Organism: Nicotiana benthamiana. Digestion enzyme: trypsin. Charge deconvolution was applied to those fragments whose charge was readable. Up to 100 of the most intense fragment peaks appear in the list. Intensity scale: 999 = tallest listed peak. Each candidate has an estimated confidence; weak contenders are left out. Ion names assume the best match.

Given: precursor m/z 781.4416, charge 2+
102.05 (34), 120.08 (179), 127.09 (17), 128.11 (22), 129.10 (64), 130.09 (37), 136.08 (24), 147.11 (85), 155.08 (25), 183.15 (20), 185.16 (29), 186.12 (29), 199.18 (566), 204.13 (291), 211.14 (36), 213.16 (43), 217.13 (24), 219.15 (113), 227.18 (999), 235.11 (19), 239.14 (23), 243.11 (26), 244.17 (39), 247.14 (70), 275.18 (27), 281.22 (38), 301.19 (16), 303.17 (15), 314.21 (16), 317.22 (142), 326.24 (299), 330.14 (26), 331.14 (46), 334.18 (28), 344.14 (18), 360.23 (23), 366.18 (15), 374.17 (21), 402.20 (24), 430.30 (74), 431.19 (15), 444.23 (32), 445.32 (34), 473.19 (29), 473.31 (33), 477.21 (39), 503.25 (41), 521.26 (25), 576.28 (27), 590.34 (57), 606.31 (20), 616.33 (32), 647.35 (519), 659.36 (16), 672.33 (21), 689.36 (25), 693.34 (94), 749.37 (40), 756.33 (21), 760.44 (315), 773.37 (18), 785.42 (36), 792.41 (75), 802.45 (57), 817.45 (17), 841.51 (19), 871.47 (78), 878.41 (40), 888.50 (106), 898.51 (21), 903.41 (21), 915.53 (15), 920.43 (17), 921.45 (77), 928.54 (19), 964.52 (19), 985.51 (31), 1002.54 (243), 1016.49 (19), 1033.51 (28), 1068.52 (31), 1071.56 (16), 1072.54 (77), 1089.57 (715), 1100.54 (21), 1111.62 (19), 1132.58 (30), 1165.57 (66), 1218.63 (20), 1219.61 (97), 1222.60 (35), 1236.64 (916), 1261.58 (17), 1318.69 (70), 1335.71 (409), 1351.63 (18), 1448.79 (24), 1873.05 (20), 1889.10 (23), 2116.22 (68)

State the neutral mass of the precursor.
A neutral mass of 1560.869 Da follows from (m/z − 1.00728) × 2.

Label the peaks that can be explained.
147.11 is y(1) +K, 204.13 is y(2) +G, 317.22 is y(3) +L, 430.30 is y(4) +L, 590.34 is y(5) +C[+57.0215], 647.35 is y(6) +G, 760.44 is y(7) +I, 888.50 is y(8) +Q, 1002.54 is y(9) +N, 1089.57 is y(10) +S, 1236.64 is y(11) +F, 1335.71 is y(12) +V, 1448.79 is y(13) +L, 227.18 is b(2) +LL, 326.24 is b(3) +V, 473.31 is b(4) +F, 802.45 is b(7) +SNQ, 915.53 is b(8) +I, 1132.58 is b(10) +GC[+57.0215], 129.10 is y(1)-H2O, 130.09 is y(1)-NH3, 186.12 is y(2)-H2O, 871.47 is y(8)-NH3, 985.51 is y(9)-NH3, 1071.56 is y(10)-H2O, 1072.54 is y(10)-NH3, 1218.63 is y(11)-H2O, 1219.61 is y(11)-NH3, 1318.69 is y(12)-NH3, 659.36 is y(12)-H2O++, 785.42 is b(7)-NH3, 898.51 is b(8)-NH3, 199.18 is a(2), 445.32 is a(4), 185.16 is int LV-CO, 213.16 is int LV, 219.15 is int VF-CO, 235.11 is int FS, 243.11 is int NQ, 247.14 is int VF, 330.14 is int SNQ, 331.14 is int IGC[+57.0215], 334.18 is int VFS, 360.23 is int LVF, 444.23 is int IGC[+57.0215]L, 477.21 is int FSNQ, 120.08 is Imm-F

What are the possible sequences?
1. LLVFSNQIGC[+57.0215]LLGK, almost certain

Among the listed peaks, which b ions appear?
b2, b3, b4, b7, b8 and b10.

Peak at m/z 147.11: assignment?
For m/z 147.11, the assignment is y(1): the last residue (K), charge 1+.